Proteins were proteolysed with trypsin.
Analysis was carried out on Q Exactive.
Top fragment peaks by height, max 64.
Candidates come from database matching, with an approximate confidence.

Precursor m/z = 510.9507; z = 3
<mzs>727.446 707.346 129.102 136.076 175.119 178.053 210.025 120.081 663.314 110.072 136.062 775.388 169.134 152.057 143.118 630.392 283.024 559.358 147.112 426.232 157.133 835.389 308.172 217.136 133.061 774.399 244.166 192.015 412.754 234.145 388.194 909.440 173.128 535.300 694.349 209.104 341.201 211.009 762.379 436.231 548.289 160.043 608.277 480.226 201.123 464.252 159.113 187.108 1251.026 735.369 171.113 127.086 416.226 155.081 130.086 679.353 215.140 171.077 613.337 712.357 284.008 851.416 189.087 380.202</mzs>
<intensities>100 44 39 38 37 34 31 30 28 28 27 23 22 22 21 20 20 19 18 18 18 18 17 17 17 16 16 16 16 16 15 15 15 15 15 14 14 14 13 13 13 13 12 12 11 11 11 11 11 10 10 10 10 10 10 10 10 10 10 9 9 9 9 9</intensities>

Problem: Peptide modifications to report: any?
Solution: No, none to report.

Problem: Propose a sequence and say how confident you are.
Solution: AHVAGVDGPPASVVVR
Match probability: 0.99

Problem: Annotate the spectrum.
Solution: 110.07 imm H, 175.12 y1, 209.10 b2, 308.17 b3, 412.75 y8(2+), 436.23 b5, 535.30 b6, 559.36 y5, 630.39 y6, 679.35 a8, 707.35 b8, 727.45 y7

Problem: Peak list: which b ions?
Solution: b2, b3, b5, b6 and b8.